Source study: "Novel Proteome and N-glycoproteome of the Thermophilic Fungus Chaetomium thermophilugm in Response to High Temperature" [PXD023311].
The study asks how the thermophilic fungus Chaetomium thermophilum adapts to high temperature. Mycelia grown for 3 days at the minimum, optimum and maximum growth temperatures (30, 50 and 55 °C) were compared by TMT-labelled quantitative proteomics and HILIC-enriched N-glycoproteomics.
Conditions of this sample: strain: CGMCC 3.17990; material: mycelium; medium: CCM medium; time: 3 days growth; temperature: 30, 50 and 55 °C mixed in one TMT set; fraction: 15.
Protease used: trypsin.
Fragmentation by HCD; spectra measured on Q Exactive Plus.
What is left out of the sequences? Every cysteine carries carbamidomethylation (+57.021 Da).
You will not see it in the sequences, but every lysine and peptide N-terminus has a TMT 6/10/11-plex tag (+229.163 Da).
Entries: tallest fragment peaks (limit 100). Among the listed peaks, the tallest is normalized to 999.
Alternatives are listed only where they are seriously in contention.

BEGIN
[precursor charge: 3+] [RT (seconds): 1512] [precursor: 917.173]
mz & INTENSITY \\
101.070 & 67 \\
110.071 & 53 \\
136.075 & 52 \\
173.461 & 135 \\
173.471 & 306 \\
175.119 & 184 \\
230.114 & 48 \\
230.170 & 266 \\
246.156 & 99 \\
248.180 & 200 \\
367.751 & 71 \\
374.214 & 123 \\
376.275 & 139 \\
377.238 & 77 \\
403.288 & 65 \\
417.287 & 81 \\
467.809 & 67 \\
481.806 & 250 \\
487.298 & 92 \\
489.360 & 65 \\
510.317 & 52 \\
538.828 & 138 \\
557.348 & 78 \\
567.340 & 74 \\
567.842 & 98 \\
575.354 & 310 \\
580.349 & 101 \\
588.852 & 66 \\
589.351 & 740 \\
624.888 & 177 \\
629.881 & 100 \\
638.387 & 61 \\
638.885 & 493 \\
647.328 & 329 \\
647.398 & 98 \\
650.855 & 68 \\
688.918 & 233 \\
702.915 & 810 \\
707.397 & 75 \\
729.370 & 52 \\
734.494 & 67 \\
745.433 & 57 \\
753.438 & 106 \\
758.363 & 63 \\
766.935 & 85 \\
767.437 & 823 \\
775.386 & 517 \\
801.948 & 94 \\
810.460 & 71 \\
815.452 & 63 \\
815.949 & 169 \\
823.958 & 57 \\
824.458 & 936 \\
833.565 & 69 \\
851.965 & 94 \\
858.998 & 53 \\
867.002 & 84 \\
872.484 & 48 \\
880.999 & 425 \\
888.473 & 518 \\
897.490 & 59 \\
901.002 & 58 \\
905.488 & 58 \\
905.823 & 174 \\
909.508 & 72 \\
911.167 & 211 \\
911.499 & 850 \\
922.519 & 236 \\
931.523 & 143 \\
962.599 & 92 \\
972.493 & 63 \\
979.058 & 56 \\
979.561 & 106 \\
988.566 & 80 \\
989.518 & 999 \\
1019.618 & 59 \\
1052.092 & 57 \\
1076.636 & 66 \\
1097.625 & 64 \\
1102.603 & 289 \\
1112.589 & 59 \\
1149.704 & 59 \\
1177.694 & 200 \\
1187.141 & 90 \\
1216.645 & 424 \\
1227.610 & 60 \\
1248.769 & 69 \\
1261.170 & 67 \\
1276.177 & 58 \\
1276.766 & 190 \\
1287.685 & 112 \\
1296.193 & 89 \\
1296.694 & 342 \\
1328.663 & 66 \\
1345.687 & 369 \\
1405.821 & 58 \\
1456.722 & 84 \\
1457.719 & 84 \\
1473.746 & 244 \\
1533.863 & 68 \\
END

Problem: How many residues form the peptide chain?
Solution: The peptide has 20 residues.

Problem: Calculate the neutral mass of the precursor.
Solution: Taking the proton mass 1.00728 off the m/z and then multiplying by 3 gives 2748.497 Da.

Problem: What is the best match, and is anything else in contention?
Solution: FKVEGGTVQENLTLQCLQAR [0.99]

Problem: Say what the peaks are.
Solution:
989.518: y8
824.458: b11++
911.499: p-NH3+++
767.437: b10++
702.915: b9++
589.351: b7++
888.473: y7
775.386: y6
638.885: b8++
880.999: b12++
1216.645: y10
1345.687: y11
647.328: y5
1102.603: y9
230.170: tag ion
481.806: b4++
1473.746: y12
922.519: b13-H2O++
911.167: p-H2O+++
1177.694: b7
1276.766: b8
175.119: y1
815.949: b11-NH3++
931.523: b13++
538.828: b6++
374.214: y3
979.561: b14-NH3++
580.349: b7-H2O++
629.881: b8-H2O++
246.156: y2
962.599: b4
487.298: y4
1187.141: y19++
1457.719: y12-NH3 13C
1456.722: y12-NH3
417.287: b3++
377.238: b1
367.751: b2++
833.565: b3
1248.769: a8
1533.863: b10
101.070: immonium Q
734.494: b2
1328.663: y11-NH3
972.493: y8-NH3
815.452: b11-H2O++
758.363: y6-NH3
1019.618: b5
1149.704: a7
1052.092: b15++
979.058: b14-H2O++
510.317: b5++
872.484: b12-NH3++

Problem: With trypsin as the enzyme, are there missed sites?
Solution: 1 skipped, after K2.

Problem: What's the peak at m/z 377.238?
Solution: At m/z 377.238: b1, corresponding to the first residue (F), charge 1+.

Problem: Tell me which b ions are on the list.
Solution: b1, b2, b3, b4, b5, b6, b7, b8, b9, b10, b11, b12, b13 and b15.